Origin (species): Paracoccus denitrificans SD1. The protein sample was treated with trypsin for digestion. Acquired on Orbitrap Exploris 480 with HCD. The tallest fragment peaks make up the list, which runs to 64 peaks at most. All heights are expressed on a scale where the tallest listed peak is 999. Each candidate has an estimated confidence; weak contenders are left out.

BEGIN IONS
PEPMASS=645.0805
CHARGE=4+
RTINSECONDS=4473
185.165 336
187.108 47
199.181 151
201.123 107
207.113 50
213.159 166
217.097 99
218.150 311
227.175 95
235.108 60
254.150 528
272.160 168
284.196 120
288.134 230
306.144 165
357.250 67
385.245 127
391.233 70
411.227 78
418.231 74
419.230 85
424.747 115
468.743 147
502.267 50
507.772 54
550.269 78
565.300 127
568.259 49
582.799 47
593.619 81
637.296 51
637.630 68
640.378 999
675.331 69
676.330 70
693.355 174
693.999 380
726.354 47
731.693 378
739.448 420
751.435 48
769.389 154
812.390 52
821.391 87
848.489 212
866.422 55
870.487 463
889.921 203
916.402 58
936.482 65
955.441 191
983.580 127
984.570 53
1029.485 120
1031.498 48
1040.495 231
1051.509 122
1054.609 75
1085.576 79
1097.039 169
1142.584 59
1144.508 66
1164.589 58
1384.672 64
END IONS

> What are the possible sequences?
1) ATVILGLMHEQGYLDDKQFAEAK	0.99

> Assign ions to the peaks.
- 218.150: y2
- 418.231: y4
- 565.300: y5
- 693.355: y6
- 411.227: y7(2+)
- 936.482: y8
- 468.743: y8(2+)
- 1051.509: y9
- 1164.589: y10
- 582.799: y10(2+)
- 1384.672: y12
- 821.391: y14(2+)
- 889.921: y15(2+)
- 593.619: y15(3+)
- 955.441: y16(2+)
- 637.296: y16(3+)
- 1040.495: y18(2+)
- 693.999: y18(3+)
- 1097.039: y19(2+)
- 731.693: y19(3+)
- 769.389: y20(3+)
- 272.160: b3
- 385.245: b4
- 201.123: y2-17
- 676.330: y6-17
- 812.390: y14-18(2+)
- 1031.498: y18-18(2+)
- 254.150: b3-18
- 357.250: a4
- 185.165: internal VI-28
- 199.181: internal IL-28
- 213.159: internal VI
- 227.175: internal IL
- 284.196: internal ILG
- 637.630: y16(3+) 13C
Looks chimeric with: FSALMVPTGPLR (2+, m/z 644.86): b2 235.108, b3 306.144, b4 419.230, b5 550.269, y6 640.378, y7 739.448, y8 870.487, y10 1054.609